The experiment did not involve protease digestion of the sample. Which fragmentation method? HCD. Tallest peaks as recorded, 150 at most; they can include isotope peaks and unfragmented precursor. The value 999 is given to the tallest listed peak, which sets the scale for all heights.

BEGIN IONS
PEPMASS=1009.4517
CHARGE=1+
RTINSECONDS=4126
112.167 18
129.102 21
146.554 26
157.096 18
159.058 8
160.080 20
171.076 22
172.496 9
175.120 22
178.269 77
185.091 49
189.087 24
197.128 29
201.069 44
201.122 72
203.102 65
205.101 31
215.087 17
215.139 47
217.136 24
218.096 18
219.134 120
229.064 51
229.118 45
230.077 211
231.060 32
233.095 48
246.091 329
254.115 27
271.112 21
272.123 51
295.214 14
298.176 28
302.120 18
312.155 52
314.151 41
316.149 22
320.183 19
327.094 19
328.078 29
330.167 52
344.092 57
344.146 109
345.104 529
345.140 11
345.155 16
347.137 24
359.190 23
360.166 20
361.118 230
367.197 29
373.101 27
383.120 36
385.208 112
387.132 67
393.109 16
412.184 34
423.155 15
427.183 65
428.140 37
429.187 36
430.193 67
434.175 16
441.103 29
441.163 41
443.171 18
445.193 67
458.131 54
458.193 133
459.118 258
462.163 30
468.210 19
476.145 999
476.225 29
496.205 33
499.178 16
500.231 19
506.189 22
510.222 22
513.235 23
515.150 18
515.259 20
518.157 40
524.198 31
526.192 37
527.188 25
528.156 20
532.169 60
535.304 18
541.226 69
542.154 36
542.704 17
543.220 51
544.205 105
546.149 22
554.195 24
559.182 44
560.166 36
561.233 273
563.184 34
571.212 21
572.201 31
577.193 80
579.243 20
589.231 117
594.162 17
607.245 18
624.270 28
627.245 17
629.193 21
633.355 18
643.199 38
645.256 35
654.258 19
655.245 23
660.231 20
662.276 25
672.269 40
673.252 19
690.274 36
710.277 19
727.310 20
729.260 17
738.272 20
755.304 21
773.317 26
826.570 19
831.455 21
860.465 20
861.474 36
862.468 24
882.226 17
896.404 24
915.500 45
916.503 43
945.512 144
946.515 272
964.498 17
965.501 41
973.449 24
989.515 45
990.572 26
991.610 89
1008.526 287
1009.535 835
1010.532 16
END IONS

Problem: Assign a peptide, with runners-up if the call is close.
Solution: MNDDITTSL
Match probability: 99%
Runners-up: none close

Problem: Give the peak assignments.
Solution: y2 at 219.134, y3 at 320.183, b2 at 246.091, b3 at 361.118, b4 at 476.145, b5 at 589.231, b6 at 690.274, y2-18 at 201.122, b4-18 at 458.131, b4-17 at 459.118, b5-17 at 572.201, b6-18 at 672.269, b6-17 at 673.252, b7-18 at 773.317, a2 at 218.096, a5 at 561.233, int DIT-18 at 312.155, int DIT at 330.167, int DDI at 344.146, int NDD at 345.104, int DDIT at 445.193

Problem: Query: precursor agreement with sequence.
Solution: Calc. m/z 1009.4507, error +1.0 ppm.